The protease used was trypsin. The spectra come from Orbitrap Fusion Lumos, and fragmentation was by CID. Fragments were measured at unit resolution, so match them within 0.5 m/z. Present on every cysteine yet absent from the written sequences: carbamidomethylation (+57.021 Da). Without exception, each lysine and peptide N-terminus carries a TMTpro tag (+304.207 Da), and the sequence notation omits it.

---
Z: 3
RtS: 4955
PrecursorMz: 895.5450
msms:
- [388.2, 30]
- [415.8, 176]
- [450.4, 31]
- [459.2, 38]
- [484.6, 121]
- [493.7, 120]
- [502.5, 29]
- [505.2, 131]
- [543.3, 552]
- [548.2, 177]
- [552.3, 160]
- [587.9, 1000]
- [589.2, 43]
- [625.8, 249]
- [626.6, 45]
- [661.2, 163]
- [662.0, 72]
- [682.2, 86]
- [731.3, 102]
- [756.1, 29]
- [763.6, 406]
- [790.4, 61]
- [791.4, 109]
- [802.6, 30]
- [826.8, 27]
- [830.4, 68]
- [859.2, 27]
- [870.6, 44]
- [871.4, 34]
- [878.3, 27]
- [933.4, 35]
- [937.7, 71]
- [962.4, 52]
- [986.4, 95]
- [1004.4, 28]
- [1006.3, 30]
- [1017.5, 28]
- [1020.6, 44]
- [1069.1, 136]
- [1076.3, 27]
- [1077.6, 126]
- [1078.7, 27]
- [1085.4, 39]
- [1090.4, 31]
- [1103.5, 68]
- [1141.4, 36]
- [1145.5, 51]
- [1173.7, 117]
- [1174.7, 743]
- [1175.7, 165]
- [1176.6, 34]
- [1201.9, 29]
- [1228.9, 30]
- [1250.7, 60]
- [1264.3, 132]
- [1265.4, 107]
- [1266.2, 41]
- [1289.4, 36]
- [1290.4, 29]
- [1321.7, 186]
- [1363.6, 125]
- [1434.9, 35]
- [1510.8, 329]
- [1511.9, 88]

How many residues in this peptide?
16 residues.

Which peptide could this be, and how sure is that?
TVPEVSSVFIFPPKPK - very high

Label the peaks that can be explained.
415.8 = b5^2+, 505.2 = b2, 543.3 = b8-H2O^2+, 548.2 = y2, 552.3 = b8^2+, 587.9 = y5^2+, 625.8 = b9^2+, 661.2 = y6^2+, 682.2 = b10^2+, 731.3 = b4, 791.4 = y8^2+, 830.4 = b5, 986.4 = b7-H2O, 1004.4 = b7, 1069.1 = b14^2+, 1077.6 = y4, 1078.7 = y4 M+1, 1103.5 = b8, 1174.7 = y5, 1175.7 = y5 M+1, 1250.7 = b9, 1321.7 = y6, 1363.6 = b10, 1434.9 = y7, 1510.8 = b11, 1511.9 = b11 M+1

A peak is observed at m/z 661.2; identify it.
m/z 661.2 is due to y6^2+, that is, the last 6 residues (FPPKPK), charge 2+.

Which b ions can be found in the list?
b2, b4, b5, b7, b8, b9, b10, b11 and b14.